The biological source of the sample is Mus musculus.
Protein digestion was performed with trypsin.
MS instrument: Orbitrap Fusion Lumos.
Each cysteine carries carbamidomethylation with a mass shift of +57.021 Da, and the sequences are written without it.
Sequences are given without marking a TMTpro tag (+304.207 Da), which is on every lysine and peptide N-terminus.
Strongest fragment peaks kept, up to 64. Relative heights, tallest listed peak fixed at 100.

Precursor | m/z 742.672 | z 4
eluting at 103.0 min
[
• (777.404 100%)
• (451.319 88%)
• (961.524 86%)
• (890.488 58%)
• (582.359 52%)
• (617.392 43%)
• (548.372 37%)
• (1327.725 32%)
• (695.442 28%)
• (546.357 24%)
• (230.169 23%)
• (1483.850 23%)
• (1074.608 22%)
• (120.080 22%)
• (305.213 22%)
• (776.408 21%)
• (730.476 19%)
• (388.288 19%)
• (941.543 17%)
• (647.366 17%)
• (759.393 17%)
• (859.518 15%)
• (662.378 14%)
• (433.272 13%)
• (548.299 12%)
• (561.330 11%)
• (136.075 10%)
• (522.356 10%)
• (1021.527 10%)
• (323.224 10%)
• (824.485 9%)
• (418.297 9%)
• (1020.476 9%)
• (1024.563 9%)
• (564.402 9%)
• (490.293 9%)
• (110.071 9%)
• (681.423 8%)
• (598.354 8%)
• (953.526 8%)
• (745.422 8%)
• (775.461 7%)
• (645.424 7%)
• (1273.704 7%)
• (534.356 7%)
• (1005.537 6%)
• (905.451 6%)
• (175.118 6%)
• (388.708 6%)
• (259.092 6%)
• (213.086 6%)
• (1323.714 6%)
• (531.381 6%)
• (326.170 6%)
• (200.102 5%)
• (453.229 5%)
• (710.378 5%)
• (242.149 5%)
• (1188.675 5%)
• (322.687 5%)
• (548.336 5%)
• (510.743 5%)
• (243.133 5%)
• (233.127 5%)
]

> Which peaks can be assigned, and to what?
y1 = 451.319; y2 = 598.354; y3 = 745.422; y5 = 1005.537; b1 = 433.272; b2 = 546.357; b3 = 617.392; b4 = 730.476; b5 = 859.518; b8 = 1188.675; y2-CH4SO = 534.356; y3-CH4SO = 681.423; y5-CH4SO = 941.543; internal-NKD = 662.378; internal-DINK = 775.461; Imm-F = 120.080; Imm-Y = 136.075; cleaved tag = 305.213

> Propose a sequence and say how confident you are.
QLALETIDINKDPYFM[+15.9949]K, probability 99%
Probably mixed in: AGDVEEDASQLIFPK [z=3] - b3 = 548.299; y2 = 548.372; b4 = 647.366; y3 = 695.442; b5 = 776.408; b6 = 905.451; b7 = 1020.476